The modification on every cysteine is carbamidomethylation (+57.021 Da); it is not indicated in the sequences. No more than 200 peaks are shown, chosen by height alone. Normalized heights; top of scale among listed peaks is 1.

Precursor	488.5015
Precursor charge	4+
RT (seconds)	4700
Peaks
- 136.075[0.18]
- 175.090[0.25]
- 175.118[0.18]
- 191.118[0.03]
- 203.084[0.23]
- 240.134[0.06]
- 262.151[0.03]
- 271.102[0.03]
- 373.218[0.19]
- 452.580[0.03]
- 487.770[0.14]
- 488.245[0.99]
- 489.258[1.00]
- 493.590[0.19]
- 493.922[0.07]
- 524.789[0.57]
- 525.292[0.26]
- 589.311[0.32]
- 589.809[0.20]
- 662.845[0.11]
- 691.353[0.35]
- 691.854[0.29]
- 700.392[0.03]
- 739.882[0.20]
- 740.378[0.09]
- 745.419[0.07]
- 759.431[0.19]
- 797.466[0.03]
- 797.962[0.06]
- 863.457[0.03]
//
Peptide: SGGSIAPGFEGGQQPLHRR
Confidence: 90%
Formula: C83H131N29O26
Monoisotopic mass: 1949.9820 Da
Intensity explained: 45%
Source protein: Large ribosomal subunit protein uL15 (rplO, Q88QL6)
Position in protein: 42-60
Neutral mass: 1949.977 Da
Peak identities:
524.789  y9(2+)
691.353  y12(2+)
589.311  y10(2+)
691.854  y12(2+) M+1
525.292  y9(2+) M+1
739.882  y13(2+)
589.809  y10(2+) M+1
493.590  y13(3+)
175.118  y1
662.845  y11(2+)
740.378  y13(2+) M+1
493.922  y13(3+) M+1
271.102  b4-18

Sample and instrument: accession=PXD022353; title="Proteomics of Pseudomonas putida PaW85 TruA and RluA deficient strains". The sample was sourced from Pseudomonas putida KT2440. The proteins had been digested by trypsin. Measured on LTQ Orbitrap XL.